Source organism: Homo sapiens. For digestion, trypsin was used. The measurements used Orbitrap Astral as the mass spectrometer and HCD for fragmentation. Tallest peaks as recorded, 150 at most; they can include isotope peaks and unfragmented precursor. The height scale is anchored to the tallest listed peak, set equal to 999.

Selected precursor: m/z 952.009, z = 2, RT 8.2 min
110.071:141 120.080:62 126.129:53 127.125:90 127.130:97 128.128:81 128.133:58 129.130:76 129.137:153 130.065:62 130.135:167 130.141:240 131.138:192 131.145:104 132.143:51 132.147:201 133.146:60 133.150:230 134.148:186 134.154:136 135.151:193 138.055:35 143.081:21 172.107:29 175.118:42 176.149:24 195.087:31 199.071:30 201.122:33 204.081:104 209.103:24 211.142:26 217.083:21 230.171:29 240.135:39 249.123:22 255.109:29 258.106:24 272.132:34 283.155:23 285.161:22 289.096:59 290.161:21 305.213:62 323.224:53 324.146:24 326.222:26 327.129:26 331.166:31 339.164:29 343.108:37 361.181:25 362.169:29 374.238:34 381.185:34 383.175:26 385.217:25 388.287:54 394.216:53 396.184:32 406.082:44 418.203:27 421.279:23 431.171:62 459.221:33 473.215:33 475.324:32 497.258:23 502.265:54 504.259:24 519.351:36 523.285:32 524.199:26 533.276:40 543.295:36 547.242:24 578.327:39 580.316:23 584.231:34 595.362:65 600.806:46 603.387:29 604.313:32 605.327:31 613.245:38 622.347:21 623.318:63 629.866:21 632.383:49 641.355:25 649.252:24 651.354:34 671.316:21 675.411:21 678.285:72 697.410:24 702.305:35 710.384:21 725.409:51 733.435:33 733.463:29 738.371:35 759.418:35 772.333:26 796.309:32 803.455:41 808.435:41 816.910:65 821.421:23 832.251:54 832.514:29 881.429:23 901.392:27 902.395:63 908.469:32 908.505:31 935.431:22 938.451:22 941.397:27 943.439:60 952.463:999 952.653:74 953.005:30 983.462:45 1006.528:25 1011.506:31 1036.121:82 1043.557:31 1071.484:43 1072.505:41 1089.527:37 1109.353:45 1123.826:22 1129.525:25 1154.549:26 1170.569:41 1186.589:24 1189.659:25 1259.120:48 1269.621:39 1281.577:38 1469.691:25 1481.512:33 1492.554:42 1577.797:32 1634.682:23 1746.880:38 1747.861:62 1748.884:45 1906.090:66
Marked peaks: y1 +R = 175.118 | y3 +EN = 418.203 | y4 +E = 547.242 | y8 = 901.392 | y10 +IG = 1071.484 | y11 +V = 1170.569 | y12 +V = 1269.621 | b2 +[+304.2071]-LT = 519.351 | b4 +DV = 733.435 | b5 +V = 832.514 | y2-17 = 272.132 | y9-17 = 941.397 | cleaved tag = 305.213 | reporter = 126.129 | reporter = 127.125 | reporter = 127.130 | reporter = 128.128 | reporter = 128.133 | reporter = 129.130 | reporter = 129.137 | reporter = 130.135 | reporter = 130.141 | reporter = 131.138 | reporter = 131.145 | reporter = 132.143 | reporter = 132.147 | reporter = 133.146 | reporter = 133.150 | reporter = 134.148 | reporter = 134.154 | reporter = 135.151
First choice: [+304.2071]-LTDVVIGAPGEEENR
ID confidence: strong, 90%
Calculated mass: 1902.0019 Da; Bonds covered: 8 of 14; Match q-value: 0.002; Protein match: Integrin alpha-X (ITGAX, P20702); Location: 536-550; Protein's organism: Homo sapiens